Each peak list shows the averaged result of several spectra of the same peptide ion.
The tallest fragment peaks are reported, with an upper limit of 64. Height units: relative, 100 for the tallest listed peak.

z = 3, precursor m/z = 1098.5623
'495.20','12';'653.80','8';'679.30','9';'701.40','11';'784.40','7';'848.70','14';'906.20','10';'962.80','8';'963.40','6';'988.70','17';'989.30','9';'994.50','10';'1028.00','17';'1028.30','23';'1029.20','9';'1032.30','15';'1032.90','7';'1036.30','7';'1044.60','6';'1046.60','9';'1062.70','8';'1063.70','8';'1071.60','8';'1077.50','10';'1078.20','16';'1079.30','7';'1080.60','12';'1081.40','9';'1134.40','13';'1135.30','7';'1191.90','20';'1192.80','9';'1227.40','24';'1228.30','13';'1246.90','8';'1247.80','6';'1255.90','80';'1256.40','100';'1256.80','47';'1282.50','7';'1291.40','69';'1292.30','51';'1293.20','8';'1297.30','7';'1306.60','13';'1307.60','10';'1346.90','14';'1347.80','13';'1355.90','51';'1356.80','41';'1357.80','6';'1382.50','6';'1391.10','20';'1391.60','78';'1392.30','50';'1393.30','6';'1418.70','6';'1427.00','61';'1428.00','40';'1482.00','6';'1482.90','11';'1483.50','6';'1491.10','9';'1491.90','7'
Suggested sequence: EALQAAEAGADLVMLDNFKPEELHPTAATLK
P(correct): 0.99
PTMs: none | Formula: C145H233N37O48S | Calculated mass: 3292.6649 Da | Source protein: Nicotinate-nucleotide pyrophosphorylase [carboxylating] (Qprt, Q5I0M2) | Position in protein: 207-237
Explained peaks:
'495.20','12' [b5-H2O];'653.80','8' [y12^2];'679.30','9' [unassigned];'701.40','11' [y7];'784.40','7' [b8];'848.70','14' [y15^2];'906.20','10' [y16^2];'962.80','8' [y17^2];'963.40','6' [unassigned];'988.70','17' [unassigned];'989.30','9' [unassigned];'994.50','10' [b19^2 or y28^3];'1028.00','17' [unassigned];'1028.30','23' [y18^2];'1029.20','9' [unassigned];'1032.30','15' [unassigned];'1032.90','7' [unassigned];'1036.30','7' [unassigned];'1044.60','6' [unassigned];'1046.60','9' [unassigned];'1062.70','8' [y10-H2O];'1063.70','8' [y10-NH3];'1071.60','8' [unassigned];'1077.50','10' [y19^2];'1078.20','16' [unassigned];'1079.30','7' [unassigned];'1080.60','12' [y10];'1081.40','9' [y10 M+1];'1134.40','13' [y20^2];'1135.30','7' [unassigned];'1191.90','20' [y21^2];'1192.80','9' [unassigned];'1227.40','24' [y22^2];'1228.30','13' [unassigned];'1246.90','8' [unassigned];'1247.80','6' [unassigned];'1255.90','80' [y23^2];'1256.40','100' [unassigned];'1256.80','47' [unassigned];'1282.50','7' [unassigned];'1291.40','69' [y24^2];'1292.30','51' [unassigned];'1293.20','8' [unassigned];'1297.30','7' [b24^2];'1306.60','13' [y12];'1307.60','10' [y12 M+1];'1346.90','14' [y25-H2O^2];'1347.80','13' [unassigned];'1355.90','51' [y25^2];'1356.80','41' [unassigned];'1357.80','6' [unassigned];'1382.50','6' [unassigned];'1391.10','20' [unassigned];'1391.60','78' [y26^2];'1392.30','50' [unassigned];'1393.30','6' [unassigned];'1418.70','6' [unassigned];'1427.00','61' [y27^2];'1428.00','40' [unassigned];'1482.00','6' [unassigned];'1482.90','11' [unassigned];'1483.50','6' [unassigned];'1491.10','9' [y28^2];'1491.90','7' [unassigned]

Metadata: Biological source: Rattus norvegicus. Precursors were fragmented using CID. Fragment masses are of low resolution, good to about 0.5 m/z.